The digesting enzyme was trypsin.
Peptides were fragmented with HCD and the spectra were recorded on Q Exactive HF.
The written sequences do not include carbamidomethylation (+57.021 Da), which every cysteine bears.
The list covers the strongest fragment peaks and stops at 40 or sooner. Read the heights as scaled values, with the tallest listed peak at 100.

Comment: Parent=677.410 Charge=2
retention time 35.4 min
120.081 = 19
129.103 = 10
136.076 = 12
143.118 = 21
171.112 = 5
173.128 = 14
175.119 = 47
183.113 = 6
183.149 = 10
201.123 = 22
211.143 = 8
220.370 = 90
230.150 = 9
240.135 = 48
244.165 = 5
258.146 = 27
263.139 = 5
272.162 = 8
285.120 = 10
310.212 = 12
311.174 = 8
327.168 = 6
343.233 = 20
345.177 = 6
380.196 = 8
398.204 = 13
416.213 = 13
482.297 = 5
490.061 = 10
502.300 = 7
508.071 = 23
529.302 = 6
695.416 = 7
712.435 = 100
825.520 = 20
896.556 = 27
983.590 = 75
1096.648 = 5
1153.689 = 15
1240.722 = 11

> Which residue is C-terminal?
R, arginine.

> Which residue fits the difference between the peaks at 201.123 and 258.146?
The separation is 57.023, consistent with glycine (G) at residue mass 57.021.

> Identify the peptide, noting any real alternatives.
ISGISALPIVLDR, probability 99%

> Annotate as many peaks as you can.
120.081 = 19 [?]
129.103 = 10 [?]
136.076 = 12 [?]
143.118 = 21 [int GI-CO]
171.112 = 5 [int GI]
173.128 = 14 [a2]
175.119 = 47 [y1]
183.113 = 6 [b2-H2O]
183.149 = 10 [int LP-CO]
201.123 = 22 [b2]
211.143 = 8 [int LP]
220.370 = 90 [?]
230.150 = 9 [a3]
240.135 = 48 [b3-H2O]
244.165 = 5 [?]
258.146 = 27 [b3]
263.139 = 5 [?]
272.162 = 8 [int ISA]
285.120 = 10 [?]
310.212 = 12 [int PIV]
311.174 = 8 [?]
327.168 = 6 [?]
343.233 = 20 [?]
345.177 = 6 [int SGIS]
380.196 = 8 [?]
398.204 = 13 [?]
416.213 = 13 [?]
482.297 = 5 [?]
490.061 = 10 [?]
502.300 = 7 [y4]
508.071 = 23 [?]
529.302 = 6 [b6]
695.416 = 7 [y6-NH3]
712.435 = 100 [y6]
825.520 = 20 [y7]
896.556 = 27 [y8]
983.590 = 75 [y9]
1096.648 = 5 [?]
1153.689 = 15 [y11]
1240.722 = 11 [y12]

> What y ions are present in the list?
y1, y4, y6, y7, y8, y9, y11 and y12.

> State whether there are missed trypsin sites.
None present.